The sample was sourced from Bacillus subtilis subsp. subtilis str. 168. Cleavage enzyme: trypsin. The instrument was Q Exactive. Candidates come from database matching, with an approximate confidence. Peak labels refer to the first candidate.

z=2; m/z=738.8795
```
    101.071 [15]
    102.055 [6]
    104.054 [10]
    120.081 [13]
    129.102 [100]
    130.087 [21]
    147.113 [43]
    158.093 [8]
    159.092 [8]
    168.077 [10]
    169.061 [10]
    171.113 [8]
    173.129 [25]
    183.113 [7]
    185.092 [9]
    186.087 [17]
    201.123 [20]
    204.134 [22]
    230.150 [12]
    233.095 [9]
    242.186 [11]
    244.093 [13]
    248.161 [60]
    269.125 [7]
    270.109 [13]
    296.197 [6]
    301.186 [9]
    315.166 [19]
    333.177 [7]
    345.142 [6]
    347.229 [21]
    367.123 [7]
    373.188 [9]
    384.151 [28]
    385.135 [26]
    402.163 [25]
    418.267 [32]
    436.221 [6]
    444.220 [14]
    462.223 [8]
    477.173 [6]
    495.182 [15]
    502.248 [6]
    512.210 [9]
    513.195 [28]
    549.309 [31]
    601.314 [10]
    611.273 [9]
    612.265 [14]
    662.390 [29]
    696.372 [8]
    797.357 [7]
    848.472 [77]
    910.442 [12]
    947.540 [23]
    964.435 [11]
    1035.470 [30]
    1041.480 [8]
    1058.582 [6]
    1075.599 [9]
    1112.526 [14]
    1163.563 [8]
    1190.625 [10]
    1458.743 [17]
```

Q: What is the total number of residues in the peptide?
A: 13 residues.

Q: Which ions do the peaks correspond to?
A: y(1) (147.113), y(2) (248.161), y(3) (347.229), y(4) (418.267), y(5) (549.309), y(6) (662.390), y(7) (848.472), y(8) (947.540), y(9) (1075.599), y(10) (1190.625), b(2) (186.087), b(4) (402.163), y(1)-18 (129.102), y(1)-17 (130.087), y(2)-18 (230.150), y(9)-17 (1058.582), b(2)-18 (168.077), b(2)-17 (169.061), b(3)-18 (269.125), b(3)-17 (270.109), b(4)-18 (384.151), b(4)-17 (385.135), b(5)-18 (512.210), b(5)-17 (513.195), b(6)-18 (611.273), b(6)-17 (612.265), b(7)-18 (797.357), b(8)-18 (910.442), b(9)-18 (1041.480), b(10)-18 (1112.526), a(1) (101.071), a(2) (158.093), int(AV) (171.113), int(VT-28) (173.129), int(VT-18) (183.113), int(VT) (201.123), int(DQ) (244.093), int(TDQ) (345.142), int(WLMA) (502.248), imm. M (104.054), imm. W (159.092)

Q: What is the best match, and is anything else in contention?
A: QGTDQVWLMAVTK
Assignment confidence: confident, 99%
Other candidates: none close

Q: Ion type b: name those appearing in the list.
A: b2 and b4.

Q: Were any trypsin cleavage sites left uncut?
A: No missed sites.

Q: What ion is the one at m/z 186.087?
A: It is b(2) at m/z 186.087: the first 2 residues (QG), charge 1+.

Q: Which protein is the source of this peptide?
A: Putative formate dehydrogenase YrhE (yrhE, Q795Y4), residues 477 to 489.